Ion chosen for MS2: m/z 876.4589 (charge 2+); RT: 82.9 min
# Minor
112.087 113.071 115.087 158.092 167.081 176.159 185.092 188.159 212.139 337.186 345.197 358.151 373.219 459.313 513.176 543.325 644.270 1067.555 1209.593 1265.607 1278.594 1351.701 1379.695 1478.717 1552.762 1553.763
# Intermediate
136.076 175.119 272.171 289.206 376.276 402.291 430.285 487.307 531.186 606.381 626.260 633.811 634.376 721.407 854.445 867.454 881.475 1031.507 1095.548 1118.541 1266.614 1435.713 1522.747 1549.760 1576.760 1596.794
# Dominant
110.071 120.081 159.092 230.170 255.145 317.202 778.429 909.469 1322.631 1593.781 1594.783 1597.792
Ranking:
1) (tmt)-SLGFSGMWNGLTPR, high, 99%
PTMs: a TMT 6/10/11-plex tag on the N-terminus; Chemical formula: C76[13C]4H123N20[15N]O21S; Precursor mass error: +0.3 ppm; Cleavages seen: 13 of 13; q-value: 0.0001; Protein match: Phosphate carrier protein, mitochondrial (Mpcp2, Q9XZE4); Protein positions: 302-315; Observed mass: 1750.903 Da
Peak labels: 230.170 tag ion; 120.081 imm(F); 317.202 b1; 909.469 b7; 255.145 y2-NH3; 1322.631 y12; 159.092 imm(W); 778.429 b6; 272.171 y2; 175.119 y1; 1435.713 y13; 487.307 b3; 1118.541 y10; 1266.614 b10; 634.376 b4; 289.206 a1; 430.285 b2; 1031.507 y9; 402.291 a2; 721.407 b5; 881.475 a7; 867.454 prec-H2O²⁺; 1095.548 b8; 606.381 a4; 1265.607 y11; 1209.593 b9; 112.087 imm(R-NH3); 373.219 y3; 543.325 y5; 158.092 y1-NH3; 459.313 a3; 1379.695 b11; 358.151 int WNG; 1067.555 a8; 1351.701 a11

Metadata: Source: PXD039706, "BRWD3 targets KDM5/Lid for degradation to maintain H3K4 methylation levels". Biological source: Drosophila melanogaster. Sample conditions: material: embryos; time: 18-24 h after egg laying; extract: anti-HA immunoprecipitation; mixed conditions: BRWD3-HA IP and Oregon-R control IP, 3 replicates each. The protease here was trypsin. Mass spectrometer Orbitrap Fusion, fragmentation HCD.